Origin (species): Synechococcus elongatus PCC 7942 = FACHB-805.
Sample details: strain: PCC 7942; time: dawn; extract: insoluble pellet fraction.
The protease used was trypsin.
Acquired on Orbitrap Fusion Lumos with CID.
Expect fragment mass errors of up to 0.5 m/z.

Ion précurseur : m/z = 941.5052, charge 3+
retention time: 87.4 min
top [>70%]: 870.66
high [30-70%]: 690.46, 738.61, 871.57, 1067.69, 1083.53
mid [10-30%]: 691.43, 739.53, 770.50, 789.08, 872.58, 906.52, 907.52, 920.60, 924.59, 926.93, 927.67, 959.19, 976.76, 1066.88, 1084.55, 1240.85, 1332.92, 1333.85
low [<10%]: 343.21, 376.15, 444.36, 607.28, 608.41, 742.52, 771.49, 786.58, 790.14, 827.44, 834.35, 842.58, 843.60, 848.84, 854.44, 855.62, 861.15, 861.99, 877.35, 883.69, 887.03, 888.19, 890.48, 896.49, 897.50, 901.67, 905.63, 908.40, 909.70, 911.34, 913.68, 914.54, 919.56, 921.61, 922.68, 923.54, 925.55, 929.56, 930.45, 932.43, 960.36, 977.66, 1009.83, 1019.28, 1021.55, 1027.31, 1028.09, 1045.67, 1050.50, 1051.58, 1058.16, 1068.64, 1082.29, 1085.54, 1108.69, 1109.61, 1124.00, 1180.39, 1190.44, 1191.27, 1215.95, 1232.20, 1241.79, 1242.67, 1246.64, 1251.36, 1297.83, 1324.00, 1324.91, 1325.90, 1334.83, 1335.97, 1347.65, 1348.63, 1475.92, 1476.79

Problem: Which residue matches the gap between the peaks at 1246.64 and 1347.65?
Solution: Gap 101.01: threonine (T), residue mass 101.05.

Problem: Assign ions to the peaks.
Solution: b1 at 343.21, b2 at 444.36, b3 at 607.28, b3 M+1 at 608.41, y6 at 690.46, y6 M+1 at 691.43, y11++ at 738.61, b4 at 770.50, b4 M+1 at 771.49, y12++ at 789.08, y13++ at 870.66, b11++ at 901.67, y8 at 906.52, y8 M+1 at 907.52, b12++ at 959.19, y15++ at 976.76, y9 at 1021.55, y16++ at 1027.31, b14++ at 1066.88, b7 at 1083.53, b7 M+1 at 1084.55, y17++ at 1108.69, y19++ at 1240.85, b8 at 1246.64, b18++ at 1251.36, b19++ at 1324.91, b9 at 1347.65, b9 M+1 at 1348.63, y11 at 1475.92

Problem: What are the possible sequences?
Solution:
* (+229.16)-LTYYTPDYTPK(+229.16)DTDLLAAFR (prob. 0.99)

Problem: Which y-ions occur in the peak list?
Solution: y6, y8, y9, y11, y12, y13, y15, y16, y17 and y19.